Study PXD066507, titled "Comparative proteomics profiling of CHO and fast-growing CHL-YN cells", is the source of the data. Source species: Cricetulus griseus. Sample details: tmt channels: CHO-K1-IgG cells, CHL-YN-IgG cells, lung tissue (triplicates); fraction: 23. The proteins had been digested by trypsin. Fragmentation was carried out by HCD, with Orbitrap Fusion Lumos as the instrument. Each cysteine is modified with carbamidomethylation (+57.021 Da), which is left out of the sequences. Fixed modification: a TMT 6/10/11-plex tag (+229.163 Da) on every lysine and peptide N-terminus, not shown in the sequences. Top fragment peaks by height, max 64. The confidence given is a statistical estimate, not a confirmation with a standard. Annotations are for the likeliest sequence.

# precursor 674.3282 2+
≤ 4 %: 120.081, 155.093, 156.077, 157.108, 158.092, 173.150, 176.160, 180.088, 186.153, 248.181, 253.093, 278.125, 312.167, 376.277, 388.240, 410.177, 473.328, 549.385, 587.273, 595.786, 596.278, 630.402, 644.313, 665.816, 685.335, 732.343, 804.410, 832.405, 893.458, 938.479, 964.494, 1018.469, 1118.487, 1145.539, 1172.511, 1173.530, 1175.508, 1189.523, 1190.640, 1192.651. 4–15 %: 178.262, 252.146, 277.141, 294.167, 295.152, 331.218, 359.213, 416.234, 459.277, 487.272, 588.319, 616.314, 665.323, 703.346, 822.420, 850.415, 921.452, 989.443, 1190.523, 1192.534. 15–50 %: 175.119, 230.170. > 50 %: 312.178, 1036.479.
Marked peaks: y1 +R at 175.119, y2 +H at 312.178, y6 at 732.343, y9 +GAE at 989.443, b1 +E at 359.213, b2 +G at 416.234, b3 +A at 487.272, b4 +E at 616.314, b5 +S at 703.346, b6 +F at 850.415, b7 +A at 921.452, b8 +D at 1036.479, b9 +H at 1173.530, b9 2+ at 587.273, y1-H2O at 157.108, y1-NH3 at 158.092, y2-H2O at 294.167, y2-NH3 at 295.152, y3-NH3 at 410.177, b5-H2O at 685.335, b6-H2O at 832.405, b8-H2O at 1018.469, a1 at 331.218, a2 at 388.240, a3 at 459.277, a4 at 588.319, a6 at 822.420, a7 at 893.458, a9 at 1145.539, precursor-H2O 2+ at 665.323, precursor-NH3 2+ at 665.816, int. DH at 253.093, immonium F at 120.081, tag ion at 230.170
Best match: EGAESFADHR (prob. 0.99)
PTMs: only the fixed ones
Chemical formula: C54[13C]4H87N16[15N]O20
Theoretical neutral mass: 1346.6418 Da
Precursor error: +0.0 ppm
Share of listed intensity explained: 81%
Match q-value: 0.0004
Protein match: Talin 1 (Tln1, A0A8C2QN44)
Position in protein: 2007-2016
Organism: Cricetulus griseus
Stretches of unproven order: none